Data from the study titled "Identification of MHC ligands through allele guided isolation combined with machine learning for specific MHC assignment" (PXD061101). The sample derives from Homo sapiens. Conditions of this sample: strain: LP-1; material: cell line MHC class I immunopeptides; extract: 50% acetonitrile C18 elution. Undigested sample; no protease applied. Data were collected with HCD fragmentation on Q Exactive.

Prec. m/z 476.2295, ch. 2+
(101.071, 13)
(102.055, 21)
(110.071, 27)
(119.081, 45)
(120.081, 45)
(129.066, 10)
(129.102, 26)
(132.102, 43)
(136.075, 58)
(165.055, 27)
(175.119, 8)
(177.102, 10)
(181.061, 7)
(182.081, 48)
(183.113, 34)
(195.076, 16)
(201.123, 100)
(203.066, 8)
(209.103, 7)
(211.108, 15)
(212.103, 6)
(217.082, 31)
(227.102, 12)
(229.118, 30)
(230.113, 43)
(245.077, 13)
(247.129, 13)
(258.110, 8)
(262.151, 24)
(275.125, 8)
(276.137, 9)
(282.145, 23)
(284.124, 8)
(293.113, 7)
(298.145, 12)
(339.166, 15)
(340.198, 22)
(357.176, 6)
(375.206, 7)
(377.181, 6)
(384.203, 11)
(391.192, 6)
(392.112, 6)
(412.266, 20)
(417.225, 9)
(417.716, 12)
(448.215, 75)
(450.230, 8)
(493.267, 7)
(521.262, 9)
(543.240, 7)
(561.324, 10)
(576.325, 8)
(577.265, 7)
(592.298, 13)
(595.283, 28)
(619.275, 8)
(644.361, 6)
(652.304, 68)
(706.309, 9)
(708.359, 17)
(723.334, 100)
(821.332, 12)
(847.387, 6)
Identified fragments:
201.123: a2
448.215: y4
652.304: y6
120.081: immonium F
217.082: internal-ES
229.118: b2
595.283: y5
262.151: y2
282.145: b3-H2O
102.055: a1
211.108: b2-H2O
339.166: b4-H2O
101.071: internal-AG-CO
298.145: y5++
129.066: internal-AG
706.309: y7-NH3
175.119: y1
357.176: b4
391.192: y3
Best match: EVAGFGESR - 0.99
Elemental formula: C40H62N12O15; Calculated monoisotopic mass: 950.4458 Da; Precursor mass error: -1.4 ppm; Cleavages seen: 7 of 8; Protein: Multifunctional protein CAD (CAD, P27708); Species: Homo sapiens; Measured neutral mass: 950.444 Da; Order not shown by the fragments: E1-V2